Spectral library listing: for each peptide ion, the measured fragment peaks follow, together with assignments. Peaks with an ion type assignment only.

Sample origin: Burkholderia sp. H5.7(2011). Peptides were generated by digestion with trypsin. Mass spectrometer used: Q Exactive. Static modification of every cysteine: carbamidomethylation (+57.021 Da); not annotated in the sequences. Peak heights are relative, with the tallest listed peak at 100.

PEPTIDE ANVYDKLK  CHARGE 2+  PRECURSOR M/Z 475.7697
(72.081, 65) "imm V"
(84.081, 43) "imm K-NH3"
(86.097, 86) "imm L/I"
(129.102, 66) "y1-H2O+"
(130.086, 12) "y1-NH3+"
(136.075, 25) "imm Y"
(147.113, 22) "y1+"
(158.092, 13) "a2+"
(169.060, 26) "b2-NH3+"
(186.087, 100) "b2+"
(244.131, 12) "int DK"
(260.198, 10) "y2+"
(285.157, 11) "b3+"
(388.293, 16) "y3+"
(440.251, 10) "y7++"
(503.320, 25) "y4+"
(520.279, 15) "int YDKL"
(666.382, 68) "y5+"
(765.453, 35) "y6+"
Chance of being right: 0.99

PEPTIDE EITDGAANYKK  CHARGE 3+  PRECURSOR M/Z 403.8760
(84.045, 41) "imm E-H2O"
(84.081, 57) "imm K-NH3"
(86.097, 100) "imm L/I"
(101.072, 23) "int GA-CO"
(102.055, 14) "a1+"
(129.066, 63) "int GA"
(129.103, 81) "y1-H2O+"
(130.087, 23) "y1-NH3+"
(136.076, 27) "imm Y"
(147.113, 37) "y1+"
(173.056, 24) "int DG"
(189.087, 28) "int TD-CO"
(215.139, 63) "a2+"
(217.082, 37) "int TD"
(225.124, 14) "b2-H2O+"
(274.103, 13) "int TDG"
(275.209, 13) "y2+"
(292.166, 13) "int YK"
(312.180, 13) "y5++"
(347.698, 14) "y6++"
(376.209, 54) "y7++"
(424.716, 15) "y8-H2O++"
(433.723, 38) "y8++"
(438.272, 18) "y3+"
(484.247, 22) "y9++"
(552.315, 24) "y4+"
(606.327, 13) "y5-NH3+"
(623.352, 51) "y5+"
(694.389, 16) "y6+"
(751.410, 57) "y7+"
(866.435, 17) "y8+"
Chance of being right: 0.99

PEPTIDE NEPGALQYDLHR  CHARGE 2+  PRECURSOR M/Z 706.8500
(102.056, 10) "imm E"
(157.133, 29) "int AL-CO"
(175.119, 26) "y1+"
(185.128, 13) "int AL"
(216.098, 36) "a2+"
(226.082, 9) "b2-H2O+"
(226.119, 34) "int PGA"
(244.096, 9) "b2+"
(324.118, 7) "b3-NH3+"
(339.202, 8) "int PGAL"
(341.147, 8) "b3+"
(425.261, 25) "y3+"
(540.289, 11) "y4+"
(576.799, 9) "y10-NH3++"
(585.307, 100) "y10++"
(703.349, 32) "y5+"
(831.414, 46) "y6+"
(944.494, 13) "y7+"
(1072.540, 25) "y9+"
(1169.607, 47) "y10+"
Chance of being right: 0.99

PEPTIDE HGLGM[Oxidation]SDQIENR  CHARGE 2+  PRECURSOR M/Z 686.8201
(110.072, 98) "imm H"
(158.093, 3) "y1-NH3+"
(167.093, 10) "a2+"
(175.119, 17) "y1+"
(195.088, 72) "b2+"
(289.162, 25) "y2+"
(290.162, 27) "b3-H2O+"
(308.172, 21) "b3+"
(365.194, 7) "b4+"
(418.204, 8) "y3+"
(512.229, 4) "b5+"
(531.292, 4) "y4+"
(650.292, 7) "b7-CH4SO+"
(654.819, 100) "precursor-CH4SO++"
(659.348, 20) "y5+"
(677.813, 16) "precursor-H2O++"
(678.314, 19) "precursor-H2O++ 13C"
(774.376, 7) "y6+"
(861.405, 17) "y7+"
(944.445, 8) "y8-CH4SO+"
(1001.465, 28) "y9-CH4SO+"
(1008.441, 4) "y8+"
(1020.477, 4) "b10-CH4SO+"
(1065.468, 14) "y9+"
(1114.547, 20) "y10-CH4SO+"
(1171.573, 32) "y11-CH4SO+"
(1178.552, 12) "y10+"
(1235.570, 16) "y11+"
Chance of being right: 0.99

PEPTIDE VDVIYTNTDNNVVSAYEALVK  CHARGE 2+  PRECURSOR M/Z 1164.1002
(185.165, 4) "int VI-CO"
(213.160, 7) "int VI"
(215.103, 25) "b2+"
(246.181, 12) "y2+"
(249.160, 7) "int IY-CO"
(277.154, 7) "int IY"
(286.176, 10) "a3+"
(314.171, 100) "b3+"
(328.188, 15) "int DVI"
(359.265, 12) "y3+"
(399.259, 15) "a4+"
(427.255, 29) "b4+"
(430.305, 15) "y4+"
(477.233, 12) "int YEAL"
(491.253, 15) "int DVIY"
(559.349, 15) "y5+"
(590.313, 4) "b5+"
(722.411, 21) "y6+"
(793.449, 16) "y7+"
(880.480, 46) "y8+"
(979.550, 44) "y9+"
(1192.654, 12) "y11+"
(1306.716, 12) "y12+"
(1421.741, 16) "y13+"
(1522.772, 14) "y14+"
(1619.785, 7) "y15-NH3+"
(1636.824, 19) "y15+"
(1720.822, 10) "y16-NH3+"
(1737.867, 23) "y16+"
(1883.922, 7) "y17-NH3+"
(1900.932, 14) "y17+"
Chance of being right: 0.99